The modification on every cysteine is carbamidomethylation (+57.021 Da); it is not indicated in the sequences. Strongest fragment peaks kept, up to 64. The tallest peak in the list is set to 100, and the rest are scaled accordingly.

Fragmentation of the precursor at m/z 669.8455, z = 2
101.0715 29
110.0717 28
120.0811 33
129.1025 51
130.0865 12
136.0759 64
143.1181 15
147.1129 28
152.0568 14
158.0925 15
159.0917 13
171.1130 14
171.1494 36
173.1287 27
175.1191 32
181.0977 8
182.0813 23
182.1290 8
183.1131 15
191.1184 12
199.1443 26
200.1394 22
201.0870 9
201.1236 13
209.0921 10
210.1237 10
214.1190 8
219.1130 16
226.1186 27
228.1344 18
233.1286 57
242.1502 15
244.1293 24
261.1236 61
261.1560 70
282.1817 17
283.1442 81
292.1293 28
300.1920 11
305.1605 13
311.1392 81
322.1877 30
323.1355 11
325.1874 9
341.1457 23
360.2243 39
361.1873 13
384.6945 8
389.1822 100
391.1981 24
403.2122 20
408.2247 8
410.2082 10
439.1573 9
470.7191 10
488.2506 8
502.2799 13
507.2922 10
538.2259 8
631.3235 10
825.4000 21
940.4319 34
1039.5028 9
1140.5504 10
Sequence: VVTVN(deam)GHEVPMR
Match confidence: 0.99
Mods: deamidation on N5
Mass error: +0.2 ppm
Backbone bonds with an ion: 9 of 11
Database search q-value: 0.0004
Ions assigned: 175.12 (y1), 403.21 (y3), 502.28 (y4), 631.32 (y5), 384.69 (y6++), 825.40 (y7), 940.43 (y8), 470.72 (y8++), 1039.50 (y9), 1140.55 (y10), 199.14 (b2), 300.19 (b3), 158.09 (y1-NH3), 282.18 (b3-H2O), 410.21 (b8-H2O++), 171.15 (a2), 439.16 (int N(deam)GHE), 110.07 (imm(H))

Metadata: Material from Staphylococcus aureus was analysed. Recorded for this sample: strain: SA191REV (sequence type 239); material: cells; medium: LB. Digestion enzyme: trypsin. The spectra were recorded on Q Exactive HF.